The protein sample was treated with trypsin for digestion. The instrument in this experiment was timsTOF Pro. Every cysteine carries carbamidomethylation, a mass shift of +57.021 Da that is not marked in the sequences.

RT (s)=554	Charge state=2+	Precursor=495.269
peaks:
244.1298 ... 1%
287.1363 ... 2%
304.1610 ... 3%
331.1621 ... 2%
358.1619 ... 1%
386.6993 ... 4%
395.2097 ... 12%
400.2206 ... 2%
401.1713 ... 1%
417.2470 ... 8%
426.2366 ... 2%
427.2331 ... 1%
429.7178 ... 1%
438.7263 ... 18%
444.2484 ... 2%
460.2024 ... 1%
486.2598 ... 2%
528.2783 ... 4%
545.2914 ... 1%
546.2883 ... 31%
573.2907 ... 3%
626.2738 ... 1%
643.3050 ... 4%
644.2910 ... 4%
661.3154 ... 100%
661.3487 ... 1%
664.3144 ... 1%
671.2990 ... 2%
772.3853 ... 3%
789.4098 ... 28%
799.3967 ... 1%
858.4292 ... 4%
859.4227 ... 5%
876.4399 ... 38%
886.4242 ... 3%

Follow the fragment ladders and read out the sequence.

With a charge of 2+, the precursor at m/z 495.269 amounts to 988.523 Da as a neutral molecule.

Reading from the C-terminal end, the y series starts at water plus a proton (19.018):
y2 304.1610: +285.1432 = a gap that fits E + R, or V + W (order open)
y3 417.2470: +113.0860 = L/I
y4 546.2883: +129.0413 = E
y5 661.3154: +115.0271 = D
y6 789.4098: +128.0944 = K
y7 876.4399: +87.0301 = S
Mass difference, last y ion to MH+: 113.09 = L/I

b series (read from the N-terminus; start 1.007, a proton):
b(n) 444.2484: +443.2411 = a gap, not read here
b(n) 573.2907: +129.0423 = E
Gap between the last b ion and the whole peptide (MH+, less water): 398.23 = a gap, not read here

From these steps alone: LSKDEL<285.1432>. Read L as L or I.

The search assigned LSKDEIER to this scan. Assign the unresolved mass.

ER weighs 285.144, for the gap of 285.1432.
Peptide mass: 988.519 Da (calculated).

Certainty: strong
Alternatives: LSKDELER [very weak]
Peak annotations, taking the likeliest candidate:
| m/z | ion |
|---|---|
| 661.32 | y5+ |
| 876.44 | y7+ |
| 546.29 | y4+ |
| 789.41 | y6+ |
| 438.73 | y7++ |
| 395.21 | y6++ |
| 417.25 | y3+ |
| 859.42 | y7-NH3+ |
| 386.70 | y6-NH3++ |
| 643.31 | y5-H2O+ |
| 858.43 | y7-H2O+ |
| 644.29 | y5-NH3+ |
| 528.28 | y4-H2O+ |
| 772.39 | y6-NH3+ |
| 573.29 | b5+ |
| 304.16 | y2+ |
| 486.26 | p-H2O++ |
| 331.16 | y5++ |
| 444.25 | b4+ |
| 287.14 | y2-NH3+ |
| 400.22 | y3-NH3+ |
| 426.24 | b4-H2O+ |
| 358.16 | internal DEI |
| 545.29 | a5+ |
| 244.13 | internal KD |
| 429.72 | y7-H2O++ |
| 460.20 | internal SKDE |